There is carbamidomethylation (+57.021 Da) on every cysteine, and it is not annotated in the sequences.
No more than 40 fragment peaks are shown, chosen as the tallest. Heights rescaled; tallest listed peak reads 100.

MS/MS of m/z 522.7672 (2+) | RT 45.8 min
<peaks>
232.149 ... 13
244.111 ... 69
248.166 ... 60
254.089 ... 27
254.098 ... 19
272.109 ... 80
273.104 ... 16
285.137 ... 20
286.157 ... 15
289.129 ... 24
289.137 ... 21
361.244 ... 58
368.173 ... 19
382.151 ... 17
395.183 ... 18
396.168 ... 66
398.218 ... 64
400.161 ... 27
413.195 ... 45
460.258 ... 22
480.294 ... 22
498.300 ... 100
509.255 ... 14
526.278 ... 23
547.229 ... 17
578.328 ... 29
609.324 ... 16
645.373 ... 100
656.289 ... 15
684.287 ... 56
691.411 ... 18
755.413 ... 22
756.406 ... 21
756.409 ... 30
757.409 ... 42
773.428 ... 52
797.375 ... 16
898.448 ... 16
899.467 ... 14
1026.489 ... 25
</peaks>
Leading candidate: [Formyl]-GWQFHLTK
How sure: strong
Not ruled out: nothing close
Theoretical neutral mass: 1043.5189 Da
Ions assigned:
<peaks>
232.149 ... 13 = ?
244.111 ... 69 = a(2)
248.166 ... 60 = ?
254.089 ... 27 = b(2)-H2O
254.098 ... 19 = ?
272.109 ... 80 = ?
273.104 ... 16 = ?
285.137 ... 20 = FH internal
286.157 ... 15 = ?
289.129 ... 24 = ?
289.137 ... 21 = ?
361.244 ... 58 = y(3)
368.173 ... 19 = ?
382.151 ... 17 = b(3)-H2O
395.183 ... 18 = ?
396.168 ... 66 = ?
398.218 ... 64 = FHL internal
400.161 ... 27 = b(3)
413.195 ... 45 = QFH internal
460.258 ... 22 = ?
480.294 ... 22 = y(4)-H2O
498.300 ... 100 = y(4)
509.255 ... 14 = ?
526.278 ... 23 = QFHL internal
547.229 ... 17 = b(4)
578.328 ... 29 = ?
609.324 ... 16 = ?
645.373 ... 100 = y(5)
656.289 ... 15 = a(5)
684.287 ... 56 = b(5)
691.411 ... 18 = ?
755.413 ... 22 = y(6)-H2O
756.406 ... 21 = y(6)-NH3
756.409 ... 30 = ?
757.409 ... 42 = ?
773.428 ... 52 = y(6)
797.375 ... 16 = b(6)
898.448 ... 16 = ?
899.467 ... 14 = ?
1026.489 ... 25 = ?
</peaks>

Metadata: Conditions of this sample: extract: PBS wash with protease inhibitors. The peptides result from digestion with trypsin. Run on timsTOF Pro.